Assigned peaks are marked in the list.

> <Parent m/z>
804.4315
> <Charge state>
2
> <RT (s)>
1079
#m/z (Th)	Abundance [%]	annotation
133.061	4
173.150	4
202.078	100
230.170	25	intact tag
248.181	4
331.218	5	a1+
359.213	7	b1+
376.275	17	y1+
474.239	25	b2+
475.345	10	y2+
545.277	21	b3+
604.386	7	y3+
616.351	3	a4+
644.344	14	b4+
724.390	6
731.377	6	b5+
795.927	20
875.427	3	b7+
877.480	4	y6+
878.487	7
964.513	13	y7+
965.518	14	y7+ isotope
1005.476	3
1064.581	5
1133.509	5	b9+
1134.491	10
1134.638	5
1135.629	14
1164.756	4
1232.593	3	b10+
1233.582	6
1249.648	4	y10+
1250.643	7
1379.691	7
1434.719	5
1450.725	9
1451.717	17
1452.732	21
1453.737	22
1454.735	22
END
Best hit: [+229.1629]-EN[+0.9840]AVSGSEEVK[+229.1629]
Reliability: 0.99
Modifications: a TMT 6/10/11-plex tag on the N-terminus, deamidation on N2 and a TMT 6/10/11-plex tag on K11
Calculated monoisotopic mass: 1606.8456 Da

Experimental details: The analysed material came from Chryseobacterium sp. P567. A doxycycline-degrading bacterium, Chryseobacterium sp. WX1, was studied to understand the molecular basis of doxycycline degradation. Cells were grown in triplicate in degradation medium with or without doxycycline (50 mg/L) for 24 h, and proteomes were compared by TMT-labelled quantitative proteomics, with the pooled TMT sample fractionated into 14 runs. Sample conditions: strain: WX1; material: cells; time: 24 h; medium: doxycycline degradation medium. Enzyme: trypsin. Fragment spectra were generated by HCD and measured on Orbitrap Exploris 480.